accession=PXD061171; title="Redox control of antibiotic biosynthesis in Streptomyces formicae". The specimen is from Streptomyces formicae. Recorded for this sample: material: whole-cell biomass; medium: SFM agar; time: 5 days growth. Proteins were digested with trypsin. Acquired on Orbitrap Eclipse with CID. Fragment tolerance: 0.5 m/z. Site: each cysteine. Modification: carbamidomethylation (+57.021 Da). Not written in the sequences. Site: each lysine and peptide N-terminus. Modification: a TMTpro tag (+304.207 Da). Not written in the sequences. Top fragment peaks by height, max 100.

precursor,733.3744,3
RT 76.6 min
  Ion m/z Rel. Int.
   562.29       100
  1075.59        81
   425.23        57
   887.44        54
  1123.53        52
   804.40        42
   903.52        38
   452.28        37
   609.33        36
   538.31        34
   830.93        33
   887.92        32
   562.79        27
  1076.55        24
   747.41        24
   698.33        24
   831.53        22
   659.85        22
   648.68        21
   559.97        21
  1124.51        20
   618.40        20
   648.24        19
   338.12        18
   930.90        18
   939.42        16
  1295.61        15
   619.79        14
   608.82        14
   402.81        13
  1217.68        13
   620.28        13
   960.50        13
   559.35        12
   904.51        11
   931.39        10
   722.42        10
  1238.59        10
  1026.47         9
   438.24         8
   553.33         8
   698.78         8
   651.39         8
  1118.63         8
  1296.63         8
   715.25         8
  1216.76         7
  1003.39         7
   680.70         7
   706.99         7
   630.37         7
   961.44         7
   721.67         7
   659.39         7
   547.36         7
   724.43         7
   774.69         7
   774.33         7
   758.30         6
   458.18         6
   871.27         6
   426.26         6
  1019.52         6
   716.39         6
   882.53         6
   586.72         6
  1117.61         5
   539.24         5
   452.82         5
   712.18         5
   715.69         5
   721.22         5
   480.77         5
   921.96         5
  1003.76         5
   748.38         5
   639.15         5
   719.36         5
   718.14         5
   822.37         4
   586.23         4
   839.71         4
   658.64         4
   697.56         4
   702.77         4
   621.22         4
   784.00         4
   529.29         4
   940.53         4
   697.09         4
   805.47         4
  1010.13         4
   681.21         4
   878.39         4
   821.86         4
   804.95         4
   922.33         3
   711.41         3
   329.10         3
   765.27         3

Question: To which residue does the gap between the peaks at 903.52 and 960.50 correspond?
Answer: The difference is 56.98, which corresponds to glycine (G), residue mass 57.02.

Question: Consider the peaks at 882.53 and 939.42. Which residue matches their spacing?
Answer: The gap is 56.89, which matches glycine (G), residue mass 57.02.

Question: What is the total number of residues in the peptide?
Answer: 18 residues.

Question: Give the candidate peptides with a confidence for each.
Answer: {"ELAEGVGDPSGCALLSYR": "99%"}

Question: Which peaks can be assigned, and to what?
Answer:
338.12	y(2)
425.23	y(3)
538.31	y(4)
651.39	y(5)
722.42	y(6)
882.53	y(7)
939.42	y(8)
1026.47	y(9)
1123.53	y(10)
562.29	y(10)++
1238.59	y(11)
619.79	y(11)++
1295.61	y(12)
648.68	y(12)++
698.33	y(13)++
547.36	b(2)
618.40	b(3)
747.41	b(4)
804.40	b(5)
402.81	b(5)++
903.52	b(6)
452.28	b(6)++
960.50	b(7)
1075.59	b(8)
630.37	b(10)++
774.33	b(13)++
830.93	b(14)++
887.44	b(15)++
930.90	b(16)++
553.33	y(10)-H2O++
426.26	y(3) 13C
539.24	y(4) 13C
748.38	b(4) 13C
904.51	b(6) 13C
940.53	y(8) 13C
961.44	b(7) 13C
1076.55	b(8) 13C
1124.51	y(10) 13C
1296.63	y(12) 13C

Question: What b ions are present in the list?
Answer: b2, b3, b4, b5, b6, b7, b8, b10, b13, b14, b15 and b16.

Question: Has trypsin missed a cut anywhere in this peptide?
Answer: No.

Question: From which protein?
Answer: Cysteine dioxygenase (KY5_6357c, A0A291QIV5), residues 55 to 72.

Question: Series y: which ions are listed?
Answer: y2, y3, y4, y5, y6, y7, y8, y9, y10, y11, y12 and y13.